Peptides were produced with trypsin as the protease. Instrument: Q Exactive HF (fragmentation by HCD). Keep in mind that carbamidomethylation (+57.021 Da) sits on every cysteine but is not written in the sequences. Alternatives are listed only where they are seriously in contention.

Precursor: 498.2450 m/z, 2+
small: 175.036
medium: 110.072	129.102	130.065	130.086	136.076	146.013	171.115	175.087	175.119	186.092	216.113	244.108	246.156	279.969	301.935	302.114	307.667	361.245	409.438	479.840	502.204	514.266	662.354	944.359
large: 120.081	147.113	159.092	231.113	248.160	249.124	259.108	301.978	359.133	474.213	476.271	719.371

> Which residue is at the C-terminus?
Lysine, written K.

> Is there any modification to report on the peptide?
No modification to report.

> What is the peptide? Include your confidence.
EFGWDLTK
How sure: firm, 99%

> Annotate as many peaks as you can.
y1 +K = 147.113, y2 +T = 248.160, y3 +L = 361.245, y4 +D = 476.271, y5 +W = 662.354, y6 +G = 719.371, y1-H2O = 129.102, y1-NH3 = 130.086, b2-H2O = 259.108, b4-H2O = 502.204, a2 = 249.124, int. GW-CO = 216.113, int. GW = 244.108, int. WD = 302.114, int. GWD = 359.133, immonium F = 120.081, immonium W = 159.092

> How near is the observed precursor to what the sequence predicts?
The m/z calculates to 498.2453, so the error is -0.6 ppm.

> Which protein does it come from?
Alpha carbonic anhydrase 3 (ACA3, Q9FYE3), residues 189 to 196 (other genes whose proteins hold it: 3).